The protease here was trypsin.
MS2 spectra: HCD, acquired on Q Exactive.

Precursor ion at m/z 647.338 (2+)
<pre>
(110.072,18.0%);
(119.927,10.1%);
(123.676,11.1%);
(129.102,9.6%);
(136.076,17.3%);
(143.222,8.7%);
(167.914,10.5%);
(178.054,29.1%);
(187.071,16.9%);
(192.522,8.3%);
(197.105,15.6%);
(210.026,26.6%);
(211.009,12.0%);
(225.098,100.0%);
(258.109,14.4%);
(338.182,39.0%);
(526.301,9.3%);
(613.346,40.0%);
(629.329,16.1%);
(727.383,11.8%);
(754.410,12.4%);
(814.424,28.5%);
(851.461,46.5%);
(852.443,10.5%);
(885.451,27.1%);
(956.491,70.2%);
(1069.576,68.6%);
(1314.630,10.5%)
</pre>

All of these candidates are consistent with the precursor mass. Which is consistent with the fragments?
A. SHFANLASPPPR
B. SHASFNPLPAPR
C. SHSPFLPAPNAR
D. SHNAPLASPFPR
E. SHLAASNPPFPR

Result: E, SHLAASNPPFPR.

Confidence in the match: very high, 99%
Interpreted peaks: 613.35 -> y5; 727.38 -> y6; 814.42 -> y7; 885.45 -> y8; 956.49 -> y9; 1069.58 -> y10; 225.10 -> b2; 338.18 -> b3; 197.11 -> a2; 110.07 -> H immonium